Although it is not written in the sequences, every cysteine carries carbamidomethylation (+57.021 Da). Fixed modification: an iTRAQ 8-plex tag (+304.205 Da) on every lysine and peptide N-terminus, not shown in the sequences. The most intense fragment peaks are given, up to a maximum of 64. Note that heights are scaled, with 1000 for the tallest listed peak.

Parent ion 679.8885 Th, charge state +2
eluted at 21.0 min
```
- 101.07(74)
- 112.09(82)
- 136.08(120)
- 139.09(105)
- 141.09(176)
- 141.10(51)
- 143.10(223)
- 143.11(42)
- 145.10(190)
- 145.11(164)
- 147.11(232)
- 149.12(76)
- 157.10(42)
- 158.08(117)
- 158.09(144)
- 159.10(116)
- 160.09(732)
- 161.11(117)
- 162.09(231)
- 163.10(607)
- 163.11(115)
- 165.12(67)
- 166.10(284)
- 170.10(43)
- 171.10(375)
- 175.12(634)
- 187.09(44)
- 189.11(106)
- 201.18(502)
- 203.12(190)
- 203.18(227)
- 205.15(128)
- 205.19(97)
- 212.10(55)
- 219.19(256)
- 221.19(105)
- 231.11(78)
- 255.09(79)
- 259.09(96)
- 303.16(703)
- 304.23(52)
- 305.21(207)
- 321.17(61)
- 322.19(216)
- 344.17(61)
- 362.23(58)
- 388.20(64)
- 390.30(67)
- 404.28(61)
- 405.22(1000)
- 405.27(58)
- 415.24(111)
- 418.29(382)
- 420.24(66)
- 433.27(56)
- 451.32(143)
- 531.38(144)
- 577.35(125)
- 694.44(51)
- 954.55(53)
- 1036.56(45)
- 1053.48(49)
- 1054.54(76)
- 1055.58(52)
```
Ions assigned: y1+ (175.12), y2+ (322.19), b1+ (418.29), b2+ (531.38), b3+ (694.44), y1-NH3+ (158.09), y3-H2O+ (405.22), a1+ (390.30), Imm-Q (101.07), Imm-R-NH3 (112.09), Imm-Y (136.08), intact tag (305.21)
What it could be: {"ILYQNTFR": 0.90}
Modified residues: only the fixed ones; Formula: C56[13C]7H99N16[15N]O16; Error: -2.7 ppm; Cleavages seen: 5 of 7; Precursor neutral mass: 1357.762 Da

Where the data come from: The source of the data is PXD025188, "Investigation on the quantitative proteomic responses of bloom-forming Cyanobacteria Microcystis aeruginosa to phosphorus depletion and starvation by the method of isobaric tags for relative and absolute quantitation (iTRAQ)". This one is from Microcystis aeruginosa. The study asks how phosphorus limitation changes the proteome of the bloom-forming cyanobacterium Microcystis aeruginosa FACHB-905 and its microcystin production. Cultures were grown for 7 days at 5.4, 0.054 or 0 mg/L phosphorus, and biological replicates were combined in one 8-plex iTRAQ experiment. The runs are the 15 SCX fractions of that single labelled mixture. Protein cleavage by trypsin. Spectra were acquired by HCD fragmentation; the instrument was Q Exactive HF.